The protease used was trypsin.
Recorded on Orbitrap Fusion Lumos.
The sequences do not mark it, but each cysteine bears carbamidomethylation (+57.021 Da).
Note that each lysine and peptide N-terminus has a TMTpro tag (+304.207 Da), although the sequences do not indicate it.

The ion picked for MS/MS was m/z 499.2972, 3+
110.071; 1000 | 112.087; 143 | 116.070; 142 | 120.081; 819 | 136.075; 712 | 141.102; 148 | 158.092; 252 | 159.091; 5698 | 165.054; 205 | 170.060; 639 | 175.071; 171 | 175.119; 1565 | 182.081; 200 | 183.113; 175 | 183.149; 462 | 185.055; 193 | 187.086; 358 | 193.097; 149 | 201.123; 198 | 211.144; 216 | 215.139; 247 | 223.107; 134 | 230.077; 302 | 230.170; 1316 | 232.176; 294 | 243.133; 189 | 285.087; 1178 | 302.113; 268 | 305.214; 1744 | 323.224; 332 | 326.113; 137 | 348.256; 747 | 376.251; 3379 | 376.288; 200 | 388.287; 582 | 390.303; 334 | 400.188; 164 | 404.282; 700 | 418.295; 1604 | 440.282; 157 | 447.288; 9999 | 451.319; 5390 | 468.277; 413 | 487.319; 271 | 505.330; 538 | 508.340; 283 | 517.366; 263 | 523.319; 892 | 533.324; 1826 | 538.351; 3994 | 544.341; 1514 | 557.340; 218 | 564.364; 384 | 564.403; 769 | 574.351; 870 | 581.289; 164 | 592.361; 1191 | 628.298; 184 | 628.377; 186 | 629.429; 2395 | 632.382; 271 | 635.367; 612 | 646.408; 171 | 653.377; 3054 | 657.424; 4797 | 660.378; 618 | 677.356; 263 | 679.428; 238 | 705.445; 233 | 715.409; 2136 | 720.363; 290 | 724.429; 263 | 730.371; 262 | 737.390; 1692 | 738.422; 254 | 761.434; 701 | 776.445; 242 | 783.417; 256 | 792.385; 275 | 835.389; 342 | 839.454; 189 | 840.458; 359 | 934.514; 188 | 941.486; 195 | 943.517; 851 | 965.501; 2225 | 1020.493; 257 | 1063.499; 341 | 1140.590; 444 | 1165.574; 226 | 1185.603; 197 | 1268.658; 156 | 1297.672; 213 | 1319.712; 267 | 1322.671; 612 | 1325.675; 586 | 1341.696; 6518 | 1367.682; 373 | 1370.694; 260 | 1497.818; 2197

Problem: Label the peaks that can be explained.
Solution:
| m/z | ion |
|---|---|
| 451.319 | y1 |
| 538.351 | y2 |
| 653.377 | y3 |
| 839.454 | y4 |
| 376.251 | b1 |
| 447.288 | b2 |
| 544.341 | b3 |
| 657.424 | b4 |
| 635.367 | y3-H2O |
| 348.256 | a1 |
| 629.429 | a4 |
| 183.149 | int PL-CO |
| 211.144 | int PL |
| 302.113 | int WD |
| 159.091 | imm. W |
| 305.214 | intact tag |

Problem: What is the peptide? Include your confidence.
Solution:
1. AAPLWDSK 99%

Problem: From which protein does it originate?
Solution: 5'-AMP-activated protein kinase subunit gamma-1 (Prkag1, O54950), residues 70 to 77; number of other genes with the same peptide: 2.

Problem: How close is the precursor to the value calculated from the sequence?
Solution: Error in ppm: +0.4 (calculated m/z 499.2970).